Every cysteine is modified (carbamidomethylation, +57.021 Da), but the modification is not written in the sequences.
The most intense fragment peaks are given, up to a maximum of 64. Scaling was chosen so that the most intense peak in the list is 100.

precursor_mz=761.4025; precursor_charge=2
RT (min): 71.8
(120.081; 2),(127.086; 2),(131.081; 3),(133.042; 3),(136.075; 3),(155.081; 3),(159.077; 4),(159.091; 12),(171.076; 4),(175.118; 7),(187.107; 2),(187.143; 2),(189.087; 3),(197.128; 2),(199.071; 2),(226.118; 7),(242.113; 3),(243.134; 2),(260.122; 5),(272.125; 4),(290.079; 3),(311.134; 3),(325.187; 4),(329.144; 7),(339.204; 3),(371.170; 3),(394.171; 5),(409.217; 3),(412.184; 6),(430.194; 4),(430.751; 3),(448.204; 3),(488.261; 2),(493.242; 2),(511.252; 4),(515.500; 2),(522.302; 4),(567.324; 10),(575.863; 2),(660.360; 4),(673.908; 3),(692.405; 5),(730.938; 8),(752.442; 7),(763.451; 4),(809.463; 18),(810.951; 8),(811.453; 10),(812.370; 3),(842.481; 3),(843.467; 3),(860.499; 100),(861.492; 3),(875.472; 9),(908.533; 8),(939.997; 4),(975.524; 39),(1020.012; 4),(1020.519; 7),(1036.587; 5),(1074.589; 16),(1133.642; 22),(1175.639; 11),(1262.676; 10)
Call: SATSTVDPAGILYAR
Probability correct: 99%
Modifications: none; Formula: C66H108N18O23; Error: +4.6 ppm; Explained intensity: 56%; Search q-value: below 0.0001; Organism: Toxoplasma gondii
Peak identities: [(175.12, "y1"), (409.22, "y3"), (522.30, "y4"), (692.41, "y6"), (763.45, "y7"), (860.50, "y8"), (430.75, "y8^2+"), (975.52, "y9"), (488.26, "y9^2+"), (1074.59, "y10"), (1175.64, "y11"), (1262.68, "y12"), (159.08, "b2"), (260.12, "b3"), (448.20, "b5"), (843.47, "y8-17"), (242.11, "b3-18"), (329.14, "b4-18"), (430.19, "b5-18"), (812.37, "b9-18"), (131.08, "a2"), (171.08, "int TS-18"), (189.09, "int TS"), (226.12, "int PAG"), (339.20, "int PAGI"), (136.08, "Y immonium")]
Another precursor seems to contribute: TTWPGAVGPGAALAPR, charge 2, m/z 761.41; its peaks: y8 752.44, y9 809.46, y10 908.53, y12 1036.59, y13 1133.64

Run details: This sample is of Toxoplasma gondii ME49 origin. Sample conditions: strain: ME49; extract: in-gel tryptic digest. The protease used was trypsin. What were the spectra measured on? Orbitrap Eclipse.